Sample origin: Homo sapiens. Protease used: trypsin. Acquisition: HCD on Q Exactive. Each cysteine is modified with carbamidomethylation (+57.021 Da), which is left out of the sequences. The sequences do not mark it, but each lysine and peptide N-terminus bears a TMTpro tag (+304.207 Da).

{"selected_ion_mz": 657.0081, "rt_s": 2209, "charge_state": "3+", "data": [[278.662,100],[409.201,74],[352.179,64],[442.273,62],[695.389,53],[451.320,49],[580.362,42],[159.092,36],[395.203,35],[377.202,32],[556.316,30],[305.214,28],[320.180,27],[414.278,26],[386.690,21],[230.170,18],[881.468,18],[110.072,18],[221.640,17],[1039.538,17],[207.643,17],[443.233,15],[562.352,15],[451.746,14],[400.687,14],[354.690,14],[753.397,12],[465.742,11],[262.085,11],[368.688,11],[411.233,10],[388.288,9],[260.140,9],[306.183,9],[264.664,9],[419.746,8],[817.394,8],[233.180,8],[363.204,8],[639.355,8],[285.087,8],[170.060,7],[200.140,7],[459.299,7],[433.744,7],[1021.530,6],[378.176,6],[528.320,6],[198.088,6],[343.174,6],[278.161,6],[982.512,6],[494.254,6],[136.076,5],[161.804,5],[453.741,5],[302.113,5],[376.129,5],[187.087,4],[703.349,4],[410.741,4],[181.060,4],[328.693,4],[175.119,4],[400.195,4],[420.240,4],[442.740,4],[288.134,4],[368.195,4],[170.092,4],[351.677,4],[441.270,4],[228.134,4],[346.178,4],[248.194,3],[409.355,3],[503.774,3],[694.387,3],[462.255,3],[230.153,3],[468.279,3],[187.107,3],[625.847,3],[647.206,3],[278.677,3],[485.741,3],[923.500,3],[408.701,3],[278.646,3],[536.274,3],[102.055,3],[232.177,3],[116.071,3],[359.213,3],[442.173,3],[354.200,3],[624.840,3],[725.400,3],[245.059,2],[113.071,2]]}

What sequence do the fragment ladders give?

The 3+ precursor at m/z 657.0081 corresponds to a neutral mass of 1968.002 Da.

In the y series, reading runs from the C-terminus and begins at water plus a proton (19.018):
y1 451.320: +432.302 = K(+304.21)
y2 580.362: +129.042 = E
y3 695.389: +115.027 = D
y4 881.468: +186.079 = W
y5 982.512: +101.044 = T
y6 1039.538: +57.026 = G
From the last y ion up to MH+: 929.47 = an unassigned stretch

b ladder as read from the N-terminus, with a proton (1.007) as the base:
b1 442.273: +441.266 = H with the terminal +304.21
b2 556.316: +114.043 = N
b3 703.349: +147.033 = M(+15.99)
b4 817.394: +114.045 = N

From b 817.394, y 1039.538 and the neutral mass: 113.09 = L/I

The peptide HNM[Oxidation]NIGTWDEK is the match, with a theoretical mass of 1968.002 Da. Telling L from I takes more than these masses.

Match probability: 99%
Labelled peaks:
y1 451.32
y2 580.36
y3 695.39
y4 881.47
y5 982.51
y6 1039.54
b1 442.27
b1^2 221.64
b2 556.32
b2^2 278.66
b3 703.35
b3^2 352.18
b4 817.39
b4^2 409.20
b5^2 465.74
b6^2 494.25
y2-H2O 562.35
y6-H2O 1021.53
b3-CH4SO 639.36
b3-H2O^2 343.17
b4-CH4SO 753.40
b4-H2O^2 400.20
b4-NH3^2 400.69
b6-CH4SO 923.50
b6-NH3^2 485.74
a1 414.28
a2 528.32
int(NI-CO) 200.14
int(NI) 228.13
int(TW-CO) 260.14
int(NM[Oxidation]) 262.09
int(TW) 288.13
int(WD) 302.11
int(NM[Oxidation]N) 376.13
E immonium 102.06
H immonium 110.07
W immonium 159.09
cleaved tag 305.21